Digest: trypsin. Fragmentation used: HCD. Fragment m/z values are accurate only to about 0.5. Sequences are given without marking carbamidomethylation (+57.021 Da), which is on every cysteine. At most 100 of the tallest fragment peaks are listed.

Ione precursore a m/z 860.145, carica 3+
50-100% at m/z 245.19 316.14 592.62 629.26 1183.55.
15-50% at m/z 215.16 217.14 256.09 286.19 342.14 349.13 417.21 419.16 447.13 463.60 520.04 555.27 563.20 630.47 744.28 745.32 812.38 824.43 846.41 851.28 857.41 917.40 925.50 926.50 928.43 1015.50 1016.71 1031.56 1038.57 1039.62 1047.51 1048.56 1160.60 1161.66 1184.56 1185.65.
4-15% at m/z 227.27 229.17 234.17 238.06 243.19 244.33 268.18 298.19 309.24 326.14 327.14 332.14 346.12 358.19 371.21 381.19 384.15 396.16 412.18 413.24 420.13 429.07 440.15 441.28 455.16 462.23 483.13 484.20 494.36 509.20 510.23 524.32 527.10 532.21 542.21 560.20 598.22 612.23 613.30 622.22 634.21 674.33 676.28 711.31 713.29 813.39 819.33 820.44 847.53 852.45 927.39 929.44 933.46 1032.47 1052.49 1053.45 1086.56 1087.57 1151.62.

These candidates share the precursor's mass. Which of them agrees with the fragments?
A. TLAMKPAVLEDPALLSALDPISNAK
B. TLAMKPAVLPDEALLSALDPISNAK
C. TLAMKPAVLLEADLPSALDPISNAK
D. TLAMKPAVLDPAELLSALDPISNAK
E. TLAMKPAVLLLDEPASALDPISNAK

The answer is E.

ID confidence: very high
Annotation: 332.14 (y3), 419.16 (y4), 532.21 (y5), 629.26 (y6), 744.28 (y7), 857.41 (y8), 928.43 (y9), 1015.50 (y10), 1086.56 (y11), 1183.55 (y12), 592.62 (y12(2+)), 933.46 (y18(2+)), 215.16 (b2), 286.19 (b3), 417.21 (b4), 713.29 (b7), 812.38 (b8), 925.50 (b9), 1038.57 (b10), 1151.62 (b11), 612.23 (y6-NH3), 420.13 (y4+i), 745.32 (y7+i), 813.39 (b8+i), 926.50 (b9+i), 929.44 (y9+i), 1039.62 (b10+i), 1087.57 (y11+i), 1184.56 (y12+i)